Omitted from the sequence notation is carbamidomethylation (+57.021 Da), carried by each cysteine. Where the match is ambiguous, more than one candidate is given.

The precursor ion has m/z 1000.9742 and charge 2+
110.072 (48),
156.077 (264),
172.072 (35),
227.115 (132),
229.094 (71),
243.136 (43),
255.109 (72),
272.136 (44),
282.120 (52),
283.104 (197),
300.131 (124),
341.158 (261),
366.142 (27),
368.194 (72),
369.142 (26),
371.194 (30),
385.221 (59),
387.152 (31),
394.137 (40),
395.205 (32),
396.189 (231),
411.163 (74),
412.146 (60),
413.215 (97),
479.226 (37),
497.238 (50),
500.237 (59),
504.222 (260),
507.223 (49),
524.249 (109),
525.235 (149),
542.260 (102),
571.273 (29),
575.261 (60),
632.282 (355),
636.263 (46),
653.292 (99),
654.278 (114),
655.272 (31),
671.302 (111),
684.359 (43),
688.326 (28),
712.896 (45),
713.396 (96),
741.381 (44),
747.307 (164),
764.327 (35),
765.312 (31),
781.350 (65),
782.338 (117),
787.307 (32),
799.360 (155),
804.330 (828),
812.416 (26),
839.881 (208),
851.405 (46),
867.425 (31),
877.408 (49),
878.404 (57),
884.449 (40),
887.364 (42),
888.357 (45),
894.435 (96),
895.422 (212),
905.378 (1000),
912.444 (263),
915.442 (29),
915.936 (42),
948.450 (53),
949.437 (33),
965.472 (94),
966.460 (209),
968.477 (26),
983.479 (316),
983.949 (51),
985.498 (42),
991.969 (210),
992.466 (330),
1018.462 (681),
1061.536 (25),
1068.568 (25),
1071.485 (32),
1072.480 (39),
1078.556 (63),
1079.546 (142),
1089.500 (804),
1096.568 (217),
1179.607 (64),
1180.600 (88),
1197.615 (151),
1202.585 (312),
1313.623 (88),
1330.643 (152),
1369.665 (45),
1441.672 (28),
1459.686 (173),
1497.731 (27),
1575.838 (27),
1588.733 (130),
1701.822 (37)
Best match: GNGALEEQLALTGDGAYNAH (near certain)
Modifications: none
Elemental formula: C84H129N25O32
Matched intensity: 88%
Bond coverage: 18 of 19
Organism: Homo sapiens
Residues the ladder does not order: G1-N2
Matched peaks: 156.077 y1+, 227.115 y2+, 341.158 y3+, 504.222 y4+, 575.261 y5+, 632.282 y6+, 747.307 y7+, 804.330 y8+, 905.378 y9+, 1018.462 y10+, 1089.500 y11+, 1202.585 y12+, 1330.643 y13+, 1459.686 y14+, 1588.733 y15+, 1701.822 y16+, 851.405 y16++, 915.442 y18++, 172.072 b2+, 229.094 b3+, 300.131 b4+, 413.215 b5+, 542.260 b6+, 671.302 b7+, 799.360 b8+, 912.444 b9+, 983.479 b10+, 1096.568 b11+, 1197.615 b12+, 1369.665 b14+, 1497.731 b16+, 787.307 y8-NH3+, 887.364 y9-H2O+, 888.357 y9-NH3+, 1071.485 y11-H2O+, 1072.480 y11-NH3+, 1313.623 y13-NH3+, 1441.672 y14-H2O+, 282.120 b4-H2O+, 283.104 b4-NH3+, 395.205 b5-H2O+, 396.189 b5-NH3+, 524.249 b6-H2O+, 525.235 b6-NH3+, 653.292 b7-H2O+, 654.278 b7-NH3+, 781.350 b8-H2O+, 782.338 b8-NH3+, 894.435 b9-H2O+, 895.422 b9-NH3+, 965.472 b10-H2O+, 966.460 b10-NH3+, 1078.556 b11-H2O+, 1079.546 b11-NH3+, 1179.607 b12-H2O+, 272.136 a4+, 385.221 a5+, 884.449 a9+, 1068.568 a11+, 991.969 precursor-H2O++, 992.466 precursor-NH3++, 243.136 internal-LE, 369.142 internal-EEQ-H2O, 371.194 internal-EQL, 387.152 internal-EEQ, 500.237 internal-LEEQ, 110.072 imm(H), 915.936 y18++ 13C, 1180.600 b12-H2O+ 13C

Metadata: The specimen is from Homo sapiens. The method of fragmentation was HCD.